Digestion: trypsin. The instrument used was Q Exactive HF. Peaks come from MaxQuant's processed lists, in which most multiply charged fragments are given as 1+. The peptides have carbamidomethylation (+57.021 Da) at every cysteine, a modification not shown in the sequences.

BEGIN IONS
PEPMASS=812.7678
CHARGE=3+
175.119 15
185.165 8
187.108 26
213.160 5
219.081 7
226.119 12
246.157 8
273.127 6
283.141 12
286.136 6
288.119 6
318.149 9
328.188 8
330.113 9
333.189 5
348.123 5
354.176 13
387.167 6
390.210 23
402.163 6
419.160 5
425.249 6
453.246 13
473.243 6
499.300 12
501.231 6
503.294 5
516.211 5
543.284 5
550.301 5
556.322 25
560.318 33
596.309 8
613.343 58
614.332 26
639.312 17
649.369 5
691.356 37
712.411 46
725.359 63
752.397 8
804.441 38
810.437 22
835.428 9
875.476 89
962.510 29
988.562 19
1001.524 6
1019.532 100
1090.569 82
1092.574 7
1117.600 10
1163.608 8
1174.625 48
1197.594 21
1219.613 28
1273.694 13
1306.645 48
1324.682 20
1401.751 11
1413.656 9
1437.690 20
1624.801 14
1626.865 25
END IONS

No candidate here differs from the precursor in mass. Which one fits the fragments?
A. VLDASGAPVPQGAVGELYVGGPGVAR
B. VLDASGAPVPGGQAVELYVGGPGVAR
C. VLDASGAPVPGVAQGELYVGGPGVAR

Option A, VLDASGAPVPQGAVGELYVGGPGVAR. For the b and y ions, the match counts are 19 for A, 15 for B and 16 for C.

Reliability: 99%
Fragment ions: 175.119 [y1 +R], 246.157 [y2 +A], 499.300 [y5 +PGV], 556.322 [y6 +G], 613.343 [y7 +G], 712.411 [y8 +V], 875.476 [y9 +Y], 988.562 [y10 +L], 1117.600 [y11 +E], 1174.625 [y12 +G], 1273.694 [y13 +V], 1401.751 [y15 +GA], 1626.865 [y17 +PQ], 213.160 [b2 +VL], 328.188 [b3 +D], 543.284 [b6 +ASG], 810.437 [b9 +APV], 1092.574 [b12 +PQG], 1163.608 [b13 +A], 550.301 [y11-18^2], 596.309 [b7-18], 185.165 [a2], 226.119 [internal-PQ], 283.141 [internal-PQG], 354.176 [internal-PQGA], 453.246 [internal-PQGAV]